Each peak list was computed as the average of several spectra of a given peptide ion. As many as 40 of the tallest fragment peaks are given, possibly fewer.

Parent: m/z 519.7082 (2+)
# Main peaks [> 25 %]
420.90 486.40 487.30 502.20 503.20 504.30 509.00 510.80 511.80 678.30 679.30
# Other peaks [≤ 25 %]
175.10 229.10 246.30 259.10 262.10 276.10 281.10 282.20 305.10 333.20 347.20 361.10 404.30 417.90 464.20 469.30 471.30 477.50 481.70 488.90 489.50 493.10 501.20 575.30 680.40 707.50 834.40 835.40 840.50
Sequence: TCGVCGNNDR (prob. 99%)
Modifications: none
Chemical formula: C37H63N15O16S2
Monoisotopic mass: 1037.4019 Da
Backbone bonds with an ion: 7 of 9
Protein's organism: Gallus gallus
Explained peaks: 175.10 -> y1+, 262.10 -> b3+, 333.20 -> a4+, 361.10 -> b4+, 404.30 -> y3+, 417.90 -> y8++, 464.20 -> b5+, 469.30 -> y9++, 501.20 -> y4-NH3+, 510.80 -> parent-H2O++, 575.30 -> y5+, 678.30 -> y6+, 679.30 -> y6+ 13C, 834.40 -> y8+, 835.40 -> y8+ 13C

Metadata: Biological source: Gallus gallus. Fragmentation technique: CID. Fragment m/z values are accurate only to about 0.5.